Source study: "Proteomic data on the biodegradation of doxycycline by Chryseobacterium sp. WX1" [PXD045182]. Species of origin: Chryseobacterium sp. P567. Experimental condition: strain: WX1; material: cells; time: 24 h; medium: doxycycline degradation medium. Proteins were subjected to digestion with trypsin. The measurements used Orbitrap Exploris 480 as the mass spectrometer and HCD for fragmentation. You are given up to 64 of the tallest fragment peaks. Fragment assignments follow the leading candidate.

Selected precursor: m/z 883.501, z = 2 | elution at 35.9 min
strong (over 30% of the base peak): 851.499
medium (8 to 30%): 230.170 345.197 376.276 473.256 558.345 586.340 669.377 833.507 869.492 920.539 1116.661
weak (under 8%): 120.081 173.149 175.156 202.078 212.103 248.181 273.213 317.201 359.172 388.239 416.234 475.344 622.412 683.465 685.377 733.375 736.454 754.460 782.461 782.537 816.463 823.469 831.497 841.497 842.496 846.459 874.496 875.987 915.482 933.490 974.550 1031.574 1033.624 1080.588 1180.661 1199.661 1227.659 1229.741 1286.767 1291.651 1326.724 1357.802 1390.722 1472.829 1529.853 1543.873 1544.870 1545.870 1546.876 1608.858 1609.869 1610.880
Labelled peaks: 120.08 immonium F; 230.17 whole tag; 317.20 a1; 345.20 b1; 359.17 int PNF; 376.28 y1; 388.24 a2; 416.23 b2; 473.26 b3; 475.34 y2; 558.35 a4; 586.34 b4; 622.41 y3; 669.38 b5-CH4SO; 733.38 b5; 736.45 y4; 782.46 b6-CH4SO; 833.51 y5; 846.46 b6; 851.50 prec-CH4SO^2; 869.49 b7-CH4SO; 874.50 prec-H2O^2; 915.48 b7-H2O; 920.54 y6; 933.49 b7; 1033.62 y7; 1080.59 b9-CH4SO; 1116.66 y8-CH4SO; 1180.66 y8; 1227.66 b10-CH4SO; 1229.74 y9-CH4SO; 1286.77 y10-CH4SO; 1291.65 b10; 1326.72 b11-CH4SO; 1357.80 y11-CH4SO; 1390.72 b11
Interpretation: (tmt)-DAGIM(ox)LSPNFVK(tmt) (99%)
Monoisotopic mass: 1764.9850 Da | Explained intensity: 82% | Bonds covered: 11 of 11 | Neutral mass: 1764.987 Da